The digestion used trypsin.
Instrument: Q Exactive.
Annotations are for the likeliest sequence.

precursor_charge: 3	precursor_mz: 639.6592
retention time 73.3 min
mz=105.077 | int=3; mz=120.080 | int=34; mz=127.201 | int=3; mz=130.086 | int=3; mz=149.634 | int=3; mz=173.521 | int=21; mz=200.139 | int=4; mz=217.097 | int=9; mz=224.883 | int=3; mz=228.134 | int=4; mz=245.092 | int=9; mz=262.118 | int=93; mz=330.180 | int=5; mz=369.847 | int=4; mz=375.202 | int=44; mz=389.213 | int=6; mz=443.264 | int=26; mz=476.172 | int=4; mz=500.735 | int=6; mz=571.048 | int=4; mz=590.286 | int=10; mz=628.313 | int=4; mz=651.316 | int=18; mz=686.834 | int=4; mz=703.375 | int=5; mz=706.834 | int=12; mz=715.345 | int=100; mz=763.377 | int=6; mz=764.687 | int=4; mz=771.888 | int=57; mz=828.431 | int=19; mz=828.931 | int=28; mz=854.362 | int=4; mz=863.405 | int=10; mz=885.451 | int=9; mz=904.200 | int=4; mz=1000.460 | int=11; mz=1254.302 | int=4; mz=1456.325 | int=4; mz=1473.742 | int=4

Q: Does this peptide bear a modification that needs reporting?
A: Yes, it has carbamidomethylation on C11.

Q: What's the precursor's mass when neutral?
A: With 1.00728 as the proton mass, (m/z − 1.00728) × 3 = 1915.956 Da.

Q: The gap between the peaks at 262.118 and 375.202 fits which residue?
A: A gap of 113.084 fits leucine or isoleucine (L/I), residue mass 113.084.

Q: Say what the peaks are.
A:
y3+ +NQK: 389.213
y5+ +SN: 590.286
y7+ +C(cam)I: 863.405
y8+ +H: 1000.460
y8++: 500.735
y11++ +STI: 651.316
y12++ +A: 686.834
y13++ +G: 715.345
y14++ +I: 771.888
y15++ +L: 828.431
y16++ +N: 885.451
b2+ +FN: 262.118
b3+ +L: 375.202
b7+: 703.375
y1-NH3+: 130.086
y13-NH3++: 706.834
y14-NH3++: 763.377
b2-NH3+: 245.092
internal NL-CO: 200.139
internal NL: 228.134
imm. F: 120.080
y15++ isotope: 828.931

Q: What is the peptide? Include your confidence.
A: FNLIGASTIHC(cam)ISNNQK (prob. 99%)

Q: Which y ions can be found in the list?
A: y3, y5, y7, y8, y11, y12, y13, y14, y15 and y16.